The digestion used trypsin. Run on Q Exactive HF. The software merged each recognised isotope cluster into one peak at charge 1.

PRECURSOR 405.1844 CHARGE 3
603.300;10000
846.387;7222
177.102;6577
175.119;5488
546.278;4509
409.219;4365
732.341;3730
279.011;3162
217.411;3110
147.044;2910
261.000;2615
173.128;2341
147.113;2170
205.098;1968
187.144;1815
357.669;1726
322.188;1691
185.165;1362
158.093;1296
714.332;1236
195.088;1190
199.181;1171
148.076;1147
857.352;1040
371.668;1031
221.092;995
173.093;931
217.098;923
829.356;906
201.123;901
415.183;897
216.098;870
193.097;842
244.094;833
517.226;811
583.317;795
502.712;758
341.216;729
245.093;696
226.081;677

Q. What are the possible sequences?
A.
1. YGFNEGHSFR | firm, 99%

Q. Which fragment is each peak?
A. 158.09 = y1-NH3; 175.12 = y1; 177.10 = internal GF-CO; 193.10 = a2; 195.09 = internal GH; 205.10 = internal GF; 216.10 = internal NE-CO; 221.09 = b2; 226.08 = internal NE-H2O; 244.09 = internal NE; 322.19 = y2; 357.67 = y6-H2O++; 409.22 = y3; 415.18 = y7-NH3++; 517.23 = y9-NH3++; 546.28 = y4; 603.30 = y5; 714.33 = y6-H2O; 732.34 = y6; 829.36 = y7-NH3; 846.39 = y7

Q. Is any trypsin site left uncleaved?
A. There are none.

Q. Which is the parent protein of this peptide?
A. Large ribosomal subunit protein uL15m (MRPL15, Q9P015), residues 81 to 90.